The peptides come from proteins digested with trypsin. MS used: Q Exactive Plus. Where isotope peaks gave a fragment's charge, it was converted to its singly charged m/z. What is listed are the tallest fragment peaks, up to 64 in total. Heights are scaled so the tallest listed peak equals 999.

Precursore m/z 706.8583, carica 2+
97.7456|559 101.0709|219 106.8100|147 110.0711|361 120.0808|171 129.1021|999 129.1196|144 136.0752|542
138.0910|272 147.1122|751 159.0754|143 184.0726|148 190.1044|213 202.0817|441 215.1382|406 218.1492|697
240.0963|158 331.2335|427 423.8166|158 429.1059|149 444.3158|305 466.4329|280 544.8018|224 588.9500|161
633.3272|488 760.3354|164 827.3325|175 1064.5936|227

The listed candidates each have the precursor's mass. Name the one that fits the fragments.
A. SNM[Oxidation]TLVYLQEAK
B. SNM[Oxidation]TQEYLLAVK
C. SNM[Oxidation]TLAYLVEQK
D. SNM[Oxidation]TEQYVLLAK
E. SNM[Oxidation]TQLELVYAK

Answer: D, SNM[Oxidation]TEQYVLLAK.

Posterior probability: 99%
Matched peaks: imm Q = 101.0709, y1-H2O = 129.1021, imm Y = 136.0752, y1 = 147.1122, b2-H2O = 184.0726, b2 = 202.0817, y2 = 218.1492, y3 = 331.2335, y4 = 444.3158, y9 = 1064.5936